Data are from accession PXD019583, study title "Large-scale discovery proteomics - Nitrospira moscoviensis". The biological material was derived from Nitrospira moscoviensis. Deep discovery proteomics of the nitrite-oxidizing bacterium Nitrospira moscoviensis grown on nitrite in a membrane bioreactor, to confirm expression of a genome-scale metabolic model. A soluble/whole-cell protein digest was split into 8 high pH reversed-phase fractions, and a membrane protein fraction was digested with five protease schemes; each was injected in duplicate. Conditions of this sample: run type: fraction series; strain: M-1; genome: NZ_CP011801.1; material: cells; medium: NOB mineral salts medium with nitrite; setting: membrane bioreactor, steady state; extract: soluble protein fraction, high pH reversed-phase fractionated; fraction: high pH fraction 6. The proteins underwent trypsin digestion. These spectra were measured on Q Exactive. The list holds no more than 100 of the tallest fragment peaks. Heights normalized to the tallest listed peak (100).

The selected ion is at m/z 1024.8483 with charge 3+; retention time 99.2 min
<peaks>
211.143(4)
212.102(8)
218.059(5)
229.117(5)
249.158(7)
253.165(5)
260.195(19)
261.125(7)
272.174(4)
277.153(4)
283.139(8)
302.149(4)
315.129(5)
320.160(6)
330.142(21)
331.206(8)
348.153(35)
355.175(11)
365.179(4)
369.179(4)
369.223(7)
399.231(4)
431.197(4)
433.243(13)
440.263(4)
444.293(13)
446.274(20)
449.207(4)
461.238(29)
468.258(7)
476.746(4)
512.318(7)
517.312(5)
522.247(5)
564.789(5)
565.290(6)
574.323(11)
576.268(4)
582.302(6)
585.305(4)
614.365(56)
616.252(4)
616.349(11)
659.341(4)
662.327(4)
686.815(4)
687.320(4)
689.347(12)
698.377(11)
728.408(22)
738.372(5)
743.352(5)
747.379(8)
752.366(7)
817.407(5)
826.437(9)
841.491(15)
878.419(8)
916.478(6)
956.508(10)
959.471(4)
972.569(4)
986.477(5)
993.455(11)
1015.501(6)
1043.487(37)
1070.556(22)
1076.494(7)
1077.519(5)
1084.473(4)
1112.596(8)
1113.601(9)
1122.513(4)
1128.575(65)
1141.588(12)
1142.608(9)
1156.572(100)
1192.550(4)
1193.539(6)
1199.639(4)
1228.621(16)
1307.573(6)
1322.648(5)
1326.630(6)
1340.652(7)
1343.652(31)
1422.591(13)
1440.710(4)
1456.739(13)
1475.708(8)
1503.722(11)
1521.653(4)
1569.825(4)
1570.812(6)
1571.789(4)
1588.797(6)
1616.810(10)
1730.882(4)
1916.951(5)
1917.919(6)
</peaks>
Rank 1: LRELGEQC(cam)GIPSYLIDSANDINPAWLK
Match probability: 99%
Chemical formula: C136H214N36O43S; Error: -5.1 ppm; Matched intensity: 70%; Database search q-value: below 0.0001
Marked peaks:
260.195 y2
446.274 y3
517.312 y4
614.365 y5
728.408 y6
841.491 y7
956.508 y8
1070.556 y9
1141.588 y10
1228.621 y11
1343.652 y12
1456.739 y13
1569.825 y14
1916.951 y17
399.231 b3
512.318 b4
698.377 b6
826.437 b7
986.477 b8
1043.487 b9
522.247 b9^2+
1156.572 b10
1340.652 b12
1503.722 b13
752.366 b13^2+
1616.810 b14
1326.630 y12-NH3
253.165 b2-NH3
1322.648 b12-H2O
662.327 b12-NH3^2+
743.352 b13-H2O^2+
1128.575 a10
1588.797 a14
211.143 int. IP
212.102 int. NP
218.059 int. C(cam)G
229.117 int. ID
249.158 int. YL-CO
277.153 int. YL
283.139 int. NPA
315.129 int. GEQ
330.142 int. PSY-H2O
348.153 int. PSY
355.175 int. PAW
461.238 int. IPSY
468.258 int. PAWL
574.323 int. PSYLI
689.347 int. PSYLID